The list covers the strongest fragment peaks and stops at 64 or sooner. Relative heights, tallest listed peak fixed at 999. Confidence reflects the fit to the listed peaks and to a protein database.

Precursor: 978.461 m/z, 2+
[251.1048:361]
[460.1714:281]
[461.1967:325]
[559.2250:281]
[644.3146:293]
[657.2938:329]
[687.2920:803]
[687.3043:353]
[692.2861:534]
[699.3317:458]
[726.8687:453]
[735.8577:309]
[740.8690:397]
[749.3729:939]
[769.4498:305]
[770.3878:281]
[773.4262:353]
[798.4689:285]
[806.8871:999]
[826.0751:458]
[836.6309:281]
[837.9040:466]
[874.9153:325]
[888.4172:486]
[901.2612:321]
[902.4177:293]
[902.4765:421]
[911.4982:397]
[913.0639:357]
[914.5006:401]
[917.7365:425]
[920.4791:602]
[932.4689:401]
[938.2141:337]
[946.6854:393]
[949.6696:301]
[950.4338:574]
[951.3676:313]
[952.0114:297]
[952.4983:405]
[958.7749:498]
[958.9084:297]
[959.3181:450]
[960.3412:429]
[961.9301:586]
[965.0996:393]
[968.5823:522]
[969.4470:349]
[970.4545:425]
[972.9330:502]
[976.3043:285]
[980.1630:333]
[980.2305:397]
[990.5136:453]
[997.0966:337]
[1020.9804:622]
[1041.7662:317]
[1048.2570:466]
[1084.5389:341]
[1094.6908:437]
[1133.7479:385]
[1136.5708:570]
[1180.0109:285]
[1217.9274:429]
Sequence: SALNSKATFYGEQVDYY
Certainty: 0.90
PTMs: none; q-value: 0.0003; Order not fixed by the main ion series: S1-T8, Y10-E12, D15-Y17
Ion assignments:
b9: 920.48
b13^2+: 699.33
b9-18: 902.48
y5: 687.30
b8: 773.43
precursor-18^2+: 969.45
y3: 460.17

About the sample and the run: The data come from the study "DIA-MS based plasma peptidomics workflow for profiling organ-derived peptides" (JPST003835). This one is from Mus musculus. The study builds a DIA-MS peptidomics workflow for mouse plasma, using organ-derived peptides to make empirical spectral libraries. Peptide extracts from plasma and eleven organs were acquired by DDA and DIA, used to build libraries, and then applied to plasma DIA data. Conditions of this sample: material: muscle; extract: endogenous peptide extract. Digestion enzyme: none used. Source instrument: timsTOF HT.